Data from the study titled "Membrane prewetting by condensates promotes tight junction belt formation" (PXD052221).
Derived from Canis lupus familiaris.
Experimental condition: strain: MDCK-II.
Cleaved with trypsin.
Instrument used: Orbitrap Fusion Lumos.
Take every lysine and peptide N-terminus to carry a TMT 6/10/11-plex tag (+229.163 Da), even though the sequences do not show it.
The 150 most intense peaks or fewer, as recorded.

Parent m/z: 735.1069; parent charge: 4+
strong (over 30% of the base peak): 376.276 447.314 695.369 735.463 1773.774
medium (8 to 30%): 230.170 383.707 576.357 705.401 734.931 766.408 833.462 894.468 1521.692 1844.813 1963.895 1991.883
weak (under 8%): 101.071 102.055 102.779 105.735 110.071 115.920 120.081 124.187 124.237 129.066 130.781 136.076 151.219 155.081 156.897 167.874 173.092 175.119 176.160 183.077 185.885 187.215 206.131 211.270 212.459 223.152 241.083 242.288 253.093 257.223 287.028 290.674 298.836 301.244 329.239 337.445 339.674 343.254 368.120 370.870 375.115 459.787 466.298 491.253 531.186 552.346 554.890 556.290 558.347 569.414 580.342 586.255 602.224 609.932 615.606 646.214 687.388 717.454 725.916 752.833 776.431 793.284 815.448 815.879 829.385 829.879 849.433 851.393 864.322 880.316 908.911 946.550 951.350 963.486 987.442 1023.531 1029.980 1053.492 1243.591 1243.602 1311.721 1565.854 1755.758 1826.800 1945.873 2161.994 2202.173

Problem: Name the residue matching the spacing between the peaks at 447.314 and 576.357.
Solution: Gap of 129.043 observed, consistent with residue mass 129.043 for glutamate (E).

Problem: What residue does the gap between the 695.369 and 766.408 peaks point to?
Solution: The step is 71.039; alanine (A) has residue mass 71.037 and matches it.

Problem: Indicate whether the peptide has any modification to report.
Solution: Modifications to report: none.

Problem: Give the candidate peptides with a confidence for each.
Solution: VHNDAQSFDYDHDAFLGAEEAK, probability 99%

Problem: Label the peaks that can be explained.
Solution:
376.276  y1
447.314  y2
576.357  y3
705.401  y4
776.431  y5
833.462  y6
946.550  y7
329.239  b1
466.298  b2
580.342  b3
290.674  b3^2
695.369  b4
766.408  b5
383.707  b5^2
894.468  b6
491.253  b7^2
1243.591  b9
1521.692  b11
829.879  b12^2
1773.774  b13
1844.813  b14
615.606  b14^3
1991.883  b15
2161.994  b17
558.347  y3-H2O
687.388  y4-H2O
815.448  y6-H2O
339.674  b4-NH3^2
963.486  b7-H2O
752.833  b11-NH3^2
1755.758  b13-H2O
1826.800  b14-H2O
987.442  b15-H2O^2
301.244  a1
552.346  a3
1963.895  a15
129.066  internal-GA
253.093  internal-DH
368.120  internal-DHD
531.186  internal-DYDH
101.071  Imm-Q
102.055  Imm-E
110.071  Imm-H
120.081  Imm-F
136.076  Imm-Y
230.170  intact tag

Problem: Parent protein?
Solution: Calumenin (CALU, A0A8P0P795), residues 129 to 150.

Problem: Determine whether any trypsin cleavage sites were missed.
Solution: No missed cleavages.

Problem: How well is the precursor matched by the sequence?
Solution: From the calculated m/z, 735.1068, an error of +0.1 ppm follows.

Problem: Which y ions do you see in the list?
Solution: y1, y2, y3, y4, y5, y6 and y7.